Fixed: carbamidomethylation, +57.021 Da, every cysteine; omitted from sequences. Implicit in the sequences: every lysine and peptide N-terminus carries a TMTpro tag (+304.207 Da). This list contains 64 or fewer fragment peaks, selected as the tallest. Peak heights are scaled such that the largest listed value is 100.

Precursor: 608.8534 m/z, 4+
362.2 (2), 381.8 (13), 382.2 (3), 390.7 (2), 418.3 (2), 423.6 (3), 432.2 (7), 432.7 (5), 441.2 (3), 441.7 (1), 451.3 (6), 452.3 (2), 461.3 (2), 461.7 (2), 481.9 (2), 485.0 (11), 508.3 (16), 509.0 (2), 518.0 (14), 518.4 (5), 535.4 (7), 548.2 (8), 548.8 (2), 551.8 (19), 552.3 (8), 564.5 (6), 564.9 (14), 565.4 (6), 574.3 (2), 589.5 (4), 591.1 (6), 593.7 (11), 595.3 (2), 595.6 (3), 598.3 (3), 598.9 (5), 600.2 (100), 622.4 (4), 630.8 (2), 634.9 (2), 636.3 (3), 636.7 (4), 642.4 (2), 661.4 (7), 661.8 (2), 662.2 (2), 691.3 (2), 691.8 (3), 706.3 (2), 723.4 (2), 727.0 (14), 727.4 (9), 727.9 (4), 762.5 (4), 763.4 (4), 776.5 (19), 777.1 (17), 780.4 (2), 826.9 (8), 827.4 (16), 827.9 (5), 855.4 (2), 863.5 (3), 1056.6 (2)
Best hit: LRGPDAAPWLAVTGTNGK
Conf.: near certain
Not ruled out: nothing close
Chemical formula: C97[13C]14H180N26[15N]4O30
Cleavages seen: 9 of 17
Source protein: UDP-N-acetylmuramoylalanine--D-glutamate ligase (murD, A0A291Q6L4)
Location: 113-130
Organism: Streptomyces formicae
Measured neutral mass: 2431.384 Da
Residues the ladder does not order: R2-W9, L10-A11
What each peak is:
ion	m/z
b12^2	776.5
b13^2	827.4
y2	508.3
b11^2	727.0
y1	451.3
y5-H2O	762.5
y3	622.4
y6-H2O	863.5
y4	723.4
b9^2	634.9
y1 M+1	452.3
y5	780.4
b1	418.3

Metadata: Species of origin: Streptomyces formicae. The sample: material: whole-cell biomass; medium: SFM agar; time: 5 days growth. The proteins underwent trypsin digestion. Measured on Orbitrap Eclipse (CID). Fragments were measured at unit resolution, so match them within 0.5 m/z.